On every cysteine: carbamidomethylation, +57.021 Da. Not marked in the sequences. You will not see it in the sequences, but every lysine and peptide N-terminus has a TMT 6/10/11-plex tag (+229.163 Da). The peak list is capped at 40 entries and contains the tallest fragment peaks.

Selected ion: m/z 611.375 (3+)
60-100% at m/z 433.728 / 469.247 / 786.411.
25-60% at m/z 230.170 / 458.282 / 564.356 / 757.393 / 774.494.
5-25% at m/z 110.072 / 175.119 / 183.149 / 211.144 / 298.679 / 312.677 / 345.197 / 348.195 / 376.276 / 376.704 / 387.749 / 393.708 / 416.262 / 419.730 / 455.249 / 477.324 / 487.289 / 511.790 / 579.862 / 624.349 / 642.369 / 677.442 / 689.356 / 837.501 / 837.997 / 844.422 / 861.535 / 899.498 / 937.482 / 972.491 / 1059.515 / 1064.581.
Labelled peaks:
| m/z | ion |
|---|---|
| 376.276 | y1 +K |
| 899.498 | b6 |
| 579.862 | y6-NH3++ |
| 230.170 | tag ion |
Sequence: VQAELEEAKK
Match confidence: 60%
Further peaks fit a co-eluting peptide: DIPSDSQSPISTK [z=3] - b2 458.282, y2 477.324, y3 564.356, b4 642.369, y4 677.442, b5 757.393, y5 774.494, b6 844.422, b8 1059.515

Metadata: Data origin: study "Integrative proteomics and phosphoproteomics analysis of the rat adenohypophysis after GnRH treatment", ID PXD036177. Sample: Rattus norvegicus. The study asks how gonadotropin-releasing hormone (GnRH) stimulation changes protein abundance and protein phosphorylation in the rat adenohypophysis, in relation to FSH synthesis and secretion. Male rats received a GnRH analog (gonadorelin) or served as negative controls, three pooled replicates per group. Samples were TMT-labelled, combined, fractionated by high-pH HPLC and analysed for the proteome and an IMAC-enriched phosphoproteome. Conditions of this sample: material: adenohypophysis; multiplexed conditions: negative control and GnRH (gonadorelin) treated. enzyme=trypsin. Instrument: Q Exactive HF, HCD.